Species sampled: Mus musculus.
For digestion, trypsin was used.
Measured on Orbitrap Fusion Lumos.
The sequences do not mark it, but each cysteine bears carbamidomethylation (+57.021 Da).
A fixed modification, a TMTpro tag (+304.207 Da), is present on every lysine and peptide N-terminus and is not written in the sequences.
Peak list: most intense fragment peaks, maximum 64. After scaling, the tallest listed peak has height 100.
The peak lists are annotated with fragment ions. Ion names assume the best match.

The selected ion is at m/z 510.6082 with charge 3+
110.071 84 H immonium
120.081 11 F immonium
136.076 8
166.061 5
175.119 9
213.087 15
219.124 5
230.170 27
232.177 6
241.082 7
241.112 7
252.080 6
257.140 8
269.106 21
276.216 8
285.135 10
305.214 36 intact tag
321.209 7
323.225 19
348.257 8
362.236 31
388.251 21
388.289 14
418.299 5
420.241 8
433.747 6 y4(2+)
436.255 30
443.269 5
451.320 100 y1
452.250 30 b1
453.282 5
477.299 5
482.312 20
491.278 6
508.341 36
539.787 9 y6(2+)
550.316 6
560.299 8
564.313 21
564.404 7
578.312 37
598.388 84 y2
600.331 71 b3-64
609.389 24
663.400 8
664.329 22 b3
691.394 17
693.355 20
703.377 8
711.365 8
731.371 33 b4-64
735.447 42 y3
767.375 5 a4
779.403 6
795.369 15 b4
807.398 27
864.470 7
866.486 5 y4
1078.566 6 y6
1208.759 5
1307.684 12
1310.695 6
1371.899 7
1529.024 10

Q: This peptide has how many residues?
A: It has 7 residues.

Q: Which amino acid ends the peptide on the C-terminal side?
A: Lysine, written K.

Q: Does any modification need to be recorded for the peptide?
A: Yes. On the peptide: oxidation on M1.

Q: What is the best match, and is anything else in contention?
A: M(ox)PDMHFK (confidence 0.99)